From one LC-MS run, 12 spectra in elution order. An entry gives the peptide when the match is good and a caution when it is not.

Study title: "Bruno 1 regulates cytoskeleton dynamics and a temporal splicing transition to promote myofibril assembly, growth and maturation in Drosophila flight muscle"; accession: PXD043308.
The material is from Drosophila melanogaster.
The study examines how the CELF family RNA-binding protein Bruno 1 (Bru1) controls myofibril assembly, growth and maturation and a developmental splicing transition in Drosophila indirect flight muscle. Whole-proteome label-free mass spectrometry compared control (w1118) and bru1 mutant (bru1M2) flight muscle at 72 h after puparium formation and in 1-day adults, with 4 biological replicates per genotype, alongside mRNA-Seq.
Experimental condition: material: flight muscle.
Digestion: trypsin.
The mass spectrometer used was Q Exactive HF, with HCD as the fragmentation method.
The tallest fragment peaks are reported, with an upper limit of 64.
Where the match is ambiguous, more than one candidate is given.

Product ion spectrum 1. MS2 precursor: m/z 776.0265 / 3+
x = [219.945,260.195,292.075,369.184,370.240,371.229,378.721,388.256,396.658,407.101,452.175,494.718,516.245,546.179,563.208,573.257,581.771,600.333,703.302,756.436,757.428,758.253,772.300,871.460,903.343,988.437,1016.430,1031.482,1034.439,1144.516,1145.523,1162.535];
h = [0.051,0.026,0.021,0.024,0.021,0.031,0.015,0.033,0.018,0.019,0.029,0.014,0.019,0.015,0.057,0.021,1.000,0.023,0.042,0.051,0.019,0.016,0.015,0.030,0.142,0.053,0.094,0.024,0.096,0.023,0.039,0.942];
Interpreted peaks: none made
Top hit: not identified
Observed mass: 2325.058 Da

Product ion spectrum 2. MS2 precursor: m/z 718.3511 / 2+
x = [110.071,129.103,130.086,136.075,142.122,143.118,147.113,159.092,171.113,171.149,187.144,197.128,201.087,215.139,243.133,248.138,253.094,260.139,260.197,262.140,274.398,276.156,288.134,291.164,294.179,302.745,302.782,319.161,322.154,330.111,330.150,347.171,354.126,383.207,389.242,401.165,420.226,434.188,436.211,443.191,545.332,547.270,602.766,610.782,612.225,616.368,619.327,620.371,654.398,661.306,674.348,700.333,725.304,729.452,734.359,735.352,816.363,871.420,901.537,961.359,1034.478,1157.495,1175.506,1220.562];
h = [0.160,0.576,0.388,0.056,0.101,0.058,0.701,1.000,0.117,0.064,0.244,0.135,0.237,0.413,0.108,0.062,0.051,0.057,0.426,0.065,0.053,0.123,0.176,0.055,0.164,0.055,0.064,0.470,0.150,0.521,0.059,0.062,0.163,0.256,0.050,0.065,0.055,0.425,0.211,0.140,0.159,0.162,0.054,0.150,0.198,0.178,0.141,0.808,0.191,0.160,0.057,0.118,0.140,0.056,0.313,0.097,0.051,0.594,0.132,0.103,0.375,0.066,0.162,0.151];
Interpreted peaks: 159.092 Imm-W; 147.113 y1; 871.420 y7; 129.103 y1-H2O; 260.197 y2; 215.139 b2; 130.086 y1-NH3; 1034.478 y8; 734.359 y6; 383.207 b3-H2O; 187.144 a2; 436.211 y7²⁺; 288.134 internal TW; 1175.506 b9; 110.071 Imm-H; 661.306 y10²⁺; 1220.562 y9; 610.782 y9²⁺; 619.327 y5; 197.128 b2-H2O; 243.133 internal EI; 1157.495 b9-H2O; 260.139 internal TW-CO; 136.075 Imm-Y; 253.094 internal HD; 816.363 b6; 389.242 y3
Top hit: LTWYHDETEIK with an M+1 precursor (prob. 0.99)
Calculated mass: 1433.6827 Da
Cleavages seen: 9 of 10
Observed mass: 1434.688 Da (M+1 peak)
Stretches of unproven order: E7-T8

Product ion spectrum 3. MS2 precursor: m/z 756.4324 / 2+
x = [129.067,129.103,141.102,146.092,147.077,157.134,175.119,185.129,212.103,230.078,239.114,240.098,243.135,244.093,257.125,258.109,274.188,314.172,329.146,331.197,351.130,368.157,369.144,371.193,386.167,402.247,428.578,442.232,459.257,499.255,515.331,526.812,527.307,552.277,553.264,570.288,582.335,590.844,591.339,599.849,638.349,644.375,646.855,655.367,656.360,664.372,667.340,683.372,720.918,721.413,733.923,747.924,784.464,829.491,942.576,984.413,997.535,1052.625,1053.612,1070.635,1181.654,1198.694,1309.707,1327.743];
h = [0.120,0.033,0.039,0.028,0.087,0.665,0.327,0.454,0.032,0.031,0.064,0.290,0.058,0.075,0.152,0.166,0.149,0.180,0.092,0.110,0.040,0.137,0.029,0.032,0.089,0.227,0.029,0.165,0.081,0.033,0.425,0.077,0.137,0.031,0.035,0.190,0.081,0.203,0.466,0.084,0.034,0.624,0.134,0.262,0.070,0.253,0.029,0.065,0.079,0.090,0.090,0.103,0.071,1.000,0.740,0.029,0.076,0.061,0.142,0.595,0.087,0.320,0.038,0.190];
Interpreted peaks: 829.491 y6; 942.576 y7; 157.134 a2; 644.375 y5; 1070.635 y8; 591.339 y9-NH3²⁺; 185.129 b2; 515.331 y4; 175.119 y1; 1198.694 y9; 240.098 internal EQ-H2O; 655.367 y10-H2O²⁺; 664.372 y10²⁺; 402.247 y3; 590.844 y9-H2O²⁺; 570.288 b5; 1327.743 y10; 314.172 b3; 258.109 internal EQ; 442.232 b4; 257.125 internal QQ; 274.188 y2; 1053.612 y8-NH3; 368.157 internal EQQ-H2O; 527.307 y8-NH3²⁺; 747.924 p-NH3²⁺; 386.167 internal EQQ; 599.849 y9²⁺; 720.918 y11²⁺; 526.812 y8-H2O²⁺; 997.535 b8; 683.372 b6; 1052.625 y8-H2O; 243.135 internal LE; 553.264 b5-NH3; 499.255 internal LEQQ; 371.193 internal LEQ; 552.277 b5-H2O
Top hit: ALEQQIK(cam)ELQVR (prob. 0.75)
Observed mass: 1510.850 Da

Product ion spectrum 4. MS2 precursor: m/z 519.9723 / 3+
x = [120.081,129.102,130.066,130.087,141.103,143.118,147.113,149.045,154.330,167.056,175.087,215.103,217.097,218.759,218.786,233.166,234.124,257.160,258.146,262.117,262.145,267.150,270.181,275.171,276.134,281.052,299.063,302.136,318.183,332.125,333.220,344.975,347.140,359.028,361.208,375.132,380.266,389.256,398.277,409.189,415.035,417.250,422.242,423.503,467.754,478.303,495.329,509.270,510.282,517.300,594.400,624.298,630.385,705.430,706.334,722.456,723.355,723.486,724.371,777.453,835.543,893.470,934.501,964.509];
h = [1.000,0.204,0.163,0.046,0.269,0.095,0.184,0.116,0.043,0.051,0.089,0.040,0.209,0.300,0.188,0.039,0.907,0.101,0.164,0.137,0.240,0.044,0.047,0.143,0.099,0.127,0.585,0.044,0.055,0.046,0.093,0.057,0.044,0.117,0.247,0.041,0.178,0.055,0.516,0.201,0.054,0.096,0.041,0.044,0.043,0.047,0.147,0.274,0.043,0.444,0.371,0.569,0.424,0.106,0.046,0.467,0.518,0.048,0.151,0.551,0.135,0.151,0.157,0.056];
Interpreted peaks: 120.081 Imm-F; 624.298 y5; 398.277 b3; 722.456 b7; 594.400 b5; 509.270 y4; 141.103 b2-H2O²⁺; 129.102 y1-H2O; 147.113 y1; 380.266 b3-H2O; 258.146 y2-NH3; 893.470 y8; 495.329 b4; 275.171 y2; 835.543 b8; 705.430 b7-NH3; 257.160 y2-H2O; 276.134 internal FQ; 333.220 b6²⁺; 964.509 y9; 270.181 internal GLV; 478.303 b4-NH3; 130.087 y1-NH3; 706.334 y6-NH3; 302.136 internal VDS; 422.242 y3; 215.103 internal VD
Top hit: K(cam)LVPVAGLVDSFQK (prob. 0.45) or (cam)-KLVPVAGLVDSFQK (prob. 0.25)
The doubt is over which residue is modified.
Observed mass: 1556.895 Da

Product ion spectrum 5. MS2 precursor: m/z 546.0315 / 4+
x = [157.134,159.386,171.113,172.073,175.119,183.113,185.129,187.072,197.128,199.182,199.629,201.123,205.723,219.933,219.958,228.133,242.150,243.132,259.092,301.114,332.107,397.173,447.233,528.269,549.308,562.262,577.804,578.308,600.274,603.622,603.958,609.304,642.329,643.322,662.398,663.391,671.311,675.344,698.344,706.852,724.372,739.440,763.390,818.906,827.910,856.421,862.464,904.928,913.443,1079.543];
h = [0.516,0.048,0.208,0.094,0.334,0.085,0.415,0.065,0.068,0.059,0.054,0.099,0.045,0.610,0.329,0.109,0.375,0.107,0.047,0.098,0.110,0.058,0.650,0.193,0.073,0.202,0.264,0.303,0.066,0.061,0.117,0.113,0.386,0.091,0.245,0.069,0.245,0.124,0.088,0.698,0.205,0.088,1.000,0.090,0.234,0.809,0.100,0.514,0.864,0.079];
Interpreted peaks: 763.390 y13²⁺; 913.443 y16²⁺; 856.421 y15²⁺; 706.852 y12²⁺; 447.233 y4; 157.134 a2; 904.928 y16-NH3²⁺; 185.129 b2; 642.329 y11²⁺; 242.150 b3; 175.119 y1; 578.308 y10²⁺ 13C; 577.804 y10²⁺; 827.910 y14²⁺; 171.113 internal GL; 562.262 y5; 528.269 y9²⁺; 675.344 y6; 609.304 y16³⁺; 228.133 internal LN; 301.114 internal NGE; 172.073 internal NG; 818.906 y14-H2O²⁺; 698.344 y12-NH3²⁺; 187.072 internal GE; 259.092 internal EE
Top hit: LAGLNGELEEVRSHLDSANR with an M+1 precursor (prob. 0.95)
Calculated mass: 2179.0982 Da
Cleavages seen: 14 of 19
Observed mass: 2180.097 Da (M+1 peak)
Stretches of unproven order: L1-A2, R12-H14, S17-N19

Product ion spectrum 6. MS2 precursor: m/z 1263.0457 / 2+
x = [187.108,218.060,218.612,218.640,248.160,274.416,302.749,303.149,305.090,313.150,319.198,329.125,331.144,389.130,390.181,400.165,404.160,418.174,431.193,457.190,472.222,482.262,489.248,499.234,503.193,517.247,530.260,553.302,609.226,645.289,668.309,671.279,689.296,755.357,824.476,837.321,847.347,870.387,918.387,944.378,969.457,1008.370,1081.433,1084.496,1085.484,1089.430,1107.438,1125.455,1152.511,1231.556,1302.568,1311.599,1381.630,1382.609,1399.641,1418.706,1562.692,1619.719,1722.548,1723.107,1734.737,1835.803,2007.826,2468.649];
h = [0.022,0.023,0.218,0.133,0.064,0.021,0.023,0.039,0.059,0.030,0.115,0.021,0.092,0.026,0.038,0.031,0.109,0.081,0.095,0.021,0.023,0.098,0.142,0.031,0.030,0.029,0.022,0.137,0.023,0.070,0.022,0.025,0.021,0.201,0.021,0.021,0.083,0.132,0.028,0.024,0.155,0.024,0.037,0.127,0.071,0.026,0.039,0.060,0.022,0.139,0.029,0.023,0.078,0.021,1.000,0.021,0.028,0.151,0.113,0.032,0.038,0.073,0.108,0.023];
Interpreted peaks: 1399.641 y13; 755.357 y7; 969.457 y9; 1619.719 y15; 489.248 a5; 1231.556 y11; 553.302 y5; 870.387 y8; 1084.496 y10; 319.198 y3; 404.160 b4; 2007.826 y19; 482.262 y4; 431.193 internal PAFD; 331.144 internal C(cam)GI; 418.174 internal SC(cam)GI; 1381.630 y13-H2O; 1835.803 y17; 645.289 internal PAFDVD; 248.160 y2; 1125.455 b11; 305.090 internal SC(cam)G; 1107.438 b11-H2O; 1734.737 y16; 499.234 b5-H2O; 517.247 b5; 1302.568 y12; 918.387 y17²⁺; 1562.692 y14; 389.130 internal GDTD; 671.279 b7-H2O; 944.378 b10-H2O; 218.060 internal C(cam)G; 187.108 b2; 530.260 internal PAFDV; 689.296 b7; 329.125 b3-H2O; 1382.609 y13-NH3
Top hit: VSC(cam)GIGDTDGYPAFDVDSDAYATK with an M+1 precursor (prob. 0.99)
Calculated mass: 2523.0748 Da
Cleavages seen: 18 of 23
Observed mass: 2524.077 Da (M+1 peak)
Stretches of unproven order: V1-S2, C3-G4, G6-D7, S18-D19, T23-K24

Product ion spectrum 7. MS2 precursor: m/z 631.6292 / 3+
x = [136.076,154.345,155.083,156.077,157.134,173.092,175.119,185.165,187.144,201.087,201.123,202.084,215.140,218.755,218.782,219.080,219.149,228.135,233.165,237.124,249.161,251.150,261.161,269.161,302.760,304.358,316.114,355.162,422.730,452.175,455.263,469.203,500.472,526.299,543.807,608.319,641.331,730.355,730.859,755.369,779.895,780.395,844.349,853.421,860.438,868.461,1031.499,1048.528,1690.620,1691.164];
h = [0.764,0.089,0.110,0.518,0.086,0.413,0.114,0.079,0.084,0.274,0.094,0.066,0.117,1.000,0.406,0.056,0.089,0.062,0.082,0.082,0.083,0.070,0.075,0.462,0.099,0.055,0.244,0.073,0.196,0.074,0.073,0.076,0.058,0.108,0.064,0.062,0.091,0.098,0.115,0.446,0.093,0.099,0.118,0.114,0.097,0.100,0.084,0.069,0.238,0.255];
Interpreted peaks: 136.076 Imm-Y; 156.077 y1; 269.161 y2; 755.369 y7; 173.092 a2; 201.087 b2; 316.114 b3; 844.349 b8-H2O; 215.140 internal LT; 526.299 y5; 868.461 y8; 641.331 y6; 187.144 internal LT-CO; 455.263 y4; 251.150 y2-H2O; 202.084 internal SN; 228.135 y4²⁺; 219.080 internal MS
Top hit: AEDMSNLTYLNDASVLH (prob. 0.99)
Calculated mass: 1891.8622 Da
Cleavages seen: 9 of 16
Observed mass: 1891.866 Da
Stretches of unproven order: A1-E2, M4-Y9, S14-V15

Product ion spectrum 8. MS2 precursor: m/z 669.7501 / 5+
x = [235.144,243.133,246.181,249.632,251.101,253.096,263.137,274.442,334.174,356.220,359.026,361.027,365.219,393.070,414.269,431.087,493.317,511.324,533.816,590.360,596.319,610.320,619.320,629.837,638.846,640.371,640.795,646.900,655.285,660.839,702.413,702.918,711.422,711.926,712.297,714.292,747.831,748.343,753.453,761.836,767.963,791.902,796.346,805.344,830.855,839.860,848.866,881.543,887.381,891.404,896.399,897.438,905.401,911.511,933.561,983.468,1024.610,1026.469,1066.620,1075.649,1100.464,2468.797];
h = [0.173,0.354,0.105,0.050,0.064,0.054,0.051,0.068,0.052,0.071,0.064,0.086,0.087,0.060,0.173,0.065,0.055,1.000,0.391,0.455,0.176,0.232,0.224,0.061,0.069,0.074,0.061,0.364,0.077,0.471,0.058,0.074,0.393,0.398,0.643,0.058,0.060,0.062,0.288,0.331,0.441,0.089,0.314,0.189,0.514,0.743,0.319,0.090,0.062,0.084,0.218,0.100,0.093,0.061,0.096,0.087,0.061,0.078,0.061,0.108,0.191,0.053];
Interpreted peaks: 511.324 y5; 839.860 b17-H2O²⁺; 712.297 b14²⁺; 590.360 y11²⁺; 767.963 y14²⁺; 711.926 y13²⁺ 13C; 711.422 y13²⁺; 533.816 y10²⁺; 646.900 y12²⁺; 243.133 internal IE; 761.836 b15²⁺; 848.866 b17²⁺; 796.346 b16-H2O²⁺; 753.453 y7; 896.399 b18-H2O²⁺; 1100.464 b11; 805.344 b16²⁺; 414.269 y4; 246.181 y2; 905.401 b18²⁺; 881.543 y8; 365.219 internal PPAV; 1026.469 b20²⁺; 702.918 y13-NH3²⁺; 640.371 y6; 356.220 y10³⁺; 1066.620 y10; 702.413 y13-H2O²⁺; 714.292 b7
Top hit: AFDHDGAGSIEHADVSSILEILGQKLEPPAVK with an M+1 precursor (prob. 0.99)
Calculated mass: 3342.7096 Da
Cleavages seen: 17 of 31
Observed mass: 3343.714 Da (M+1 peak)
Stretches of unproven order: A1-A7, G8-E11, H12-D14, G23-Q24, P29-A30, V31-K32

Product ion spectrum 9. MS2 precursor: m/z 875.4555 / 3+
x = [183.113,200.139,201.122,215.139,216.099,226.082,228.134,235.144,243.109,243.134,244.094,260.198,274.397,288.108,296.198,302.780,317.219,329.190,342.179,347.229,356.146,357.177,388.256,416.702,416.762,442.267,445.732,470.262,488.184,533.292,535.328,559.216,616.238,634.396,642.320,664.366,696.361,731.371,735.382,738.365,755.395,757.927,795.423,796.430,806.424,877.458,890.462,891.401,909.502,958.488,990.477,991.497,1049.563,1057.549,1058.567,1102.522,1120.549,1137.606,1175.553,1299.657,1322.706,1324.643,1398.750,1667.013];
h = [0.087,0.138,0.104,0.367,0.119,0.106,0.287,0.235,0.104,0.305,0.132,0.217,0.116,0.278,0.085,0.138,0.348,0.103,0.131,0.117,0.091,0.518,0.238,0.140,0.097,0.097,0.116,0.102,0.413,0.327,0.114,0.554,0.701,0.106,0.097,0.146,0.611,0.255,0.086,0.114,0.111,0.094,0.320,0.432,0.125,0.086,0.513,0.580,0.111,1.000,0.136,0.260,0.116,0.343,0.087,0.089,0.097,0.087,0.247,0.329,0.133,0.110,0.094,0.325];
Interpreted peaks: 958.488 y8; 696.361 y6; 357.177 b3; 796.430 y7 13C; 215.139 a2; 1057.549 y9; 1299.657 y11; 533.292 y5; 795.423 y7; 243.134 b2; 260.198 y2; 342.179 internal VNQ; 347.229 y3; 470.262 b4; 442.267 a4
Top hit: IENIYTLSQYVNQVYVYGESLK with an M+1 precursor (prob. 0.98)
Calculated mass: 2622.3217 Da
Cleavages seen: 11 of 21
Observed mass: 2623.345 Da (M+1 peak)
Stretches of unproven order: I1-E2, Y5-V11, N12-Q13, G18-E19, L21-K22

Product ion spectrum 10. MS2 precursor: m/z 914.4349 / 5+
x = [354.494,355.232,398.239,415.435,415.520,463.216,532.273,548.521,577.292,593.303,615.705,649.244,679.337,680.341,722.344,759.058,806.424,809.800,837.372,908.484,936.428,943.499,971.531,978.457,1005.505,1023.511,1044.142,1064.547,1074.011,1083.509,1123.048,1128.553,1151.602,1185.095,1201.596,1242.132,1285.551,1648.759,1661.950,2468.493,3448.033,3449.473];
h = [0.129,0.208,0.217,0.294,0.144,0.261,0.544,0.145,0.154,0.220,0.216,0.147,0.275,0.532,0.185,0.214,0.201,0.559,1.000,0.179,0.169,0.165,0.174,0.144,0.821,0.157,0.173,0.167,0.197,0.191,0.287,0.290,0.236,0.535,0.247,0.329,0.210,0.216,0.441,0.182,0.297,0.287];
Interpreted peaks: 837.372 y7; 1185.095 y20²⁺; 1128.553 y19²⁺; 463.216 internal LSDF; 593.303 y5; 1285.551 y11; 355.232 b3; 1083.509 y9; 722.344 y6; 936.428 y8
Top hit: QIIPYN(deam)MEHNAEADAC(cam)DLLIEIDHLHLLSDFVDESAYPR (prob. 0.20) or QIIPYNMEHN(deam)AEADAC(cam)DLLIEIDHLHLLSDFVDESAYPR (prob. 0.20) or QIIPYNMEHNAEADAC(cam)DLLIEIDHLHLLSDFVDESAYPR with an M+1 precursor (prob. 0.15)
Either deamidation, or the instrument picked a heavier isotope.
Observed mass: 4567.138 Da

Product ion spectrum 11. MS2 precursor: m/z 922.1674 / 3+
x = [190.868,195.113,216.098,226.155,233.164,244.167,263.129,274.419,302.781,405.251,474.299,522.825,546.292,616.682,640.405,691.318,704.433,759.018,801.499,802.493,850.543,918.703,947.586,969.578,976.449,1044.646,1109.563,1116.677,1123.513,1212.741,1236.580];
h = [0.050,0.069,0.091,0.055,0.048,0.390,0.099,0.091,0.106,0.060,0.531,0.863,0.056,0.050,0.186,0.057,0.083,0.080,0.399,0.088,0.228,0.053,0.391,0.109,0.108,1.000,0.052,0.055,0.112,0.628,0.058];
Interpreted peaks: 1044.646 y10; 522.825 y10²⁺; 1212.741 y12; 474.299 y9²⁺; 947.586 y9; 244.167 y2; 850.543 y8; 640.405 y6; 1123.513 b9; 976.449 b8; 216.098 internal SQ; 195.113 internal PP; 405.251 internal PPPL; 1236.580 b10; 546.292 b5; 226.155 y2-H2O
Top hit: GLDFLDEWFLSQVPAPPPLPSLVPK with an M+2 precursor (prob. 0.90)
Calculated mass: 2761.4731 Da
Cleavages seen: 10 of 24
Observed mass: 2763.480 Da (M+2 peak)
Stretches of unproven order: G1-L5, D6-W8, S11-V13, P14-A15, P18-L19, P20-V23, P24-K25

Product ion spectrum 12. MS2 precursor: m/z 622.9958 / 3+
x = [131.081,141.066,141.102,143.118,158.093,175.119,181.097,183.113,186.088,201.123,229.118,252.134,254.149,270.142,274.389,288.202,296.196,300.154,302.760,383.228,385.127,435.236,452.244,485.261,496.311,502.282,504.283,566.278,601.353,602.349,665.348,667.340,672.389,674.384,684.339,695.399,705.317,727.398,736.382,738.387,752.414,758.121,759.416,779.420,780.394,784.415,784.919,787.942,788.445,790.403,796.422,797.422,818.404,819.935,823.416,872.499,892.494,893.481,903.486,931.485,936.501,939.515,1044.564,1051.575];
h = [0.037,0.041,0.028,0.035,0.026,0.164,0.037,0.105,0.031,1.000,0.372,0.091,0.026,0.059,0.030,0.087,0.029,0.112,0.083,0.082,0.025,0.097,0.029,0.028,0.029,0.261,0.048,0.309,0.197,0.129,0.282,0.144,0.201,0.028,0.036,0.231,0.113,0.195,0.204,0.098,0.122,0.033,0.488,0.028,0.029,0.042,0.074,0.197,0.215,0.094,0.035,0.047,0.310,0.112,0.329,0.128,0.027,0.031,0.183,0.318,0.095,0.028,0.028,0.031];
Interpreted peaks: none made
Top hit: no reliable match
Observed mass: 1865.966 Da